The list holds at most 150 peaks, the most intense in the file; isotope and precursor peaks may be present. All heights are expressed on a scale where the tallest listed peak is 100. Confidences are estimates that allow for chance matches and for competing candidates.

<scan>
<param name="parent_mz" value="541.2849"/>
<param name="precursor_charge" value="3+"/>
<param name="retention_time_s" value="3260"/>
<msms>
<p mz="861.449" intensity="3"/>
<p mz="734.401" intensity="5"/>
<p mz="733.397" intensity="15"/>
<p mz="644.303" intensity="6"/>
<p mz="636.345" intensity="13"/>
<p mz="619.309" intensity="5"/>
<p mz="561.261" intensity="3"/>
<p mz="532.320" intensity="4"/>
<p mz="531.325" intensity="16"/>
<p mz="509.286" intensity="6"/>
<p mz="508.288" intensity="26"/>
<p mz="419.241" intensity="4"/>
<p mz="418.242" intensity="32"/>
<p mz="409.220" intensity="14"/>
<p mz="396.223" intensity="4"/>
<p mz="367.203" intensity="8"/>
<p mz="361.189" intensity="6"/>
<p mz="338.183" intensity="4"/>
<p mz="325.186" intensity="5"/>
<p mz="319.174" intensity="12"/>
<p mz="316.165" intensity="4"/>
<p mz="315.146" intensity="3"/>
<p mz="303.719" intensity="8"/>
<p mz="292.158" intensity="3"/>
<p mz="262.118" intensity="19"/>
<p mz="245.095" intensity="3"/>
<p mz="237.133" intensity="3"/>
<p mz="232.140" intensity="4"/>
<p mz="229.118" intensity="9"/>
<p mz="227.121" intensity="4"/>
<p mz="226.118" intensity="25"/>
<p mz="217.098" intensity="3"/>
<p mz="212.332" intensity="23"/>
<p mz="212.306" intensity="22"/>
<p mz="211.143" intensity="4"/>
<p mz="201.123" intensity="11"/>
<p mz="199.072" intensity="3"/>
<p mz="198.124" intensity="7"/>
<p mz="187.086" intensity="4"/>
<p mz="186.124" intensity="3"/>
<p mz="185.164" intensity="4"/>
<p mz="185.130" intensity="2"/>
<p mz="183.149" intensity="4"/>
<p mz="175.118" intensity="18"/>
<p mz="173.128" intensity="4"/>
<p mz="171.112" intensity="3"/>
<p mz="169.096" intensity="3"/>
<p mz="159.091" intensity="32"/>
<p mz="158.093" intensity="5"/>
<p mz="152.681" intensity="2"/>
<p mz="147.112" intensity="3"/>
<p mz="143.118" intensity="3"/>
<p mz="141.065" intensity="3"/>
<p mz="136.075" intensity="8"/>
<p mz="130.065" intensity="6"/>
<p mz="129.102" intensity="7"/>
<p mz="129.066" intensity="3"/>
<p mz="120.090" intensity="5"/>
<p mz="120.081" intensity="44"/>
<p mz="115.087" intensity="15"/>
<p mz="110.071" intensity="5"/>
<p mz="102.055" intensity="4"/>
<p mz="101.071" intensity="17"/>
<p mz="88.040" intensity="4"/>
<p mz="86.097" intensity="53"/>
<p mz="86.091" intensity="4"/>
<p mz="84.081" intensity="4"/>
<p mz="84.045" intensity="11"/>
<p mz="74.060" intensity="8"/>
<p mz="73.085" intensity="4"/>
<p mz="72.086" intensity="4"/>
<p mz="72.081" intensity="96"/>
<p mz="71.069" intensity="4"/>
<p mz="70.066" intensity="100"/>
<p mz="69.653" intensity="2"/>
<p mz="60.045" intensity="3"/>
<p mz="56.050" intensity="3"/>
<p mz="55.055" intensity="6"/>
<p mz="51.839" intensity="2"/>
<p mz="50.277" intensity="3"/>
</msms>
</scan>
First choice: FNVEATVGAPQVAYR (near certain)
Modifications: none
Monoisotopic mass: 1620.8260 Da
Matched intensity: 61%
Bond coverage: 10 of 14
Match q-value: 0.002
From protein: Elongation factor G (fusA, A0A3F3HA15)
Organism: Fructobacillus tropaeoli
Peptide ends: one end was not made by the enzyme
Identified fragments: Imm-P at 70.066, Imm-P isotope at 71.069, Imm-V at 72.081, Imm-V isotope at 73.085, Imm-T at 74.060, Imm-E-H2O at 84.045, Imm-Q at 101.071, Imm-E at 102.055, Imm-F at 120.081, int. GA at 129.066, Imm-Y at 136.075, int. VA-CO at 143.118, y1-NH3 at 158.093, int. AP at 169.096, int. VA at 171.112, int. TV-CO at 173.128, y1 at 175.118, int. PQ-CO at 198.124, int. TV at 201.123, int. PQ at 226.118, int. PQ isotope at 227.121, int. VE at 229.118, b2-NH3 at 245.095, b2 at 262.118, int. PQV at 325.186, y2 at 338.183, b3 at 361.189, y6++ at 367.203, int. APQV at 396.223, y3 at 409.220, y4 at 508.288, b5 at 561.261, y5-NH3 at 619.309, y5 at 636.345, b6-H2O at 644.303, y6 at 733.397, y6 isotope at 734.401, y8 at 861.449

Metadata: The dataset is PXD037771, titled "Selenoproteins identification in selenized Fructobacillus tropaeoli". The analysed material came from Fructobacillus tropaeoli. Sample details: strain: CRL 2034; material: cell-free extract; medium: MRSf; time: 24 h growth; extract: size-exclusion chromatography selenium peak fraction, trypsin digest. The digesting enzyme was trypsin. Instrument = Q Exactive HF; fragmentation = HCD.